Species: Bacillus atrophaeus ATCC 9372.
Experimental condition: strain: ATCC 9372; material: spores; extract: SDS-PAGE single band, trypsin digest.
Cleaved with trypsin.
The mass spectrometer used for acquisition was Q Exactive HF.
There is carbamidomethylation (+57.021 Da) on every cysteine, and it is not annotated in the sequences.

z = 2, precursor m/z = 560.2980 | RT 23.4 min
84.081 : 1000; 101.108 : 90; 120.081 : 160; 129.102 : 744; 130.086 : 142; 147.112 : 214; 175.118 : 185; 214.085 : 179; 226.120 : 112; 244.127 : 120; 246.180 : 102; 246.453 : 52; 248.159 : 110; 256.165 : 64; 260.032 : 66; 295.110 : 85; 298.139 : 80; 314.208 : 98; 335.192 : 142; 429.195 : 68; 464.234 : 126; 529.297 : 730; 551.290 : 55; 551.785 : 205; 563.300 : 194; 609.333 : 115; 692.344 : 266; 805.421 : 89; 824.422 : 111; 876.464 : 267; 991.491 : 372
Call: KDAIEVESTK
Match confidence: 99%
Alternatives: none in contention
PTMs: none
Elemental formula: C47H82N12O19
Calculated monoisotopic mass: 1118.5819 Da
Precursor error: -0.4 ppm
Backbone bonds with an ion: 9 of 9
Protein match: Lipoprotein (BATR1942_14285, A0ABN3ZES5)
Residues: 214-223
Organism: Bacillus atrophaeus
Residues whose order the peaks leave open: none
Annotated peaks: 84.081 [immonium K-NH3] | 101.108 [a1] | 129.102 [y1-H2O] | 130.086 [y1-NH3] | 147.112 [y1] | 226.120 [b2-H2O] | 244.127 [b2] | 248.159 [y2] | 298.139 [b3-NH3] | 335.192 [y3] | 429.195 [int(DAIE)] | 464.234 [y4] | 551.290 [prec-H2O++] | 551.785 [prec-NH3++] | 563.300 [y5] | 692.344 [y6] | 805.421 [y7] | 876.464 [y8] | 991.491 [y9]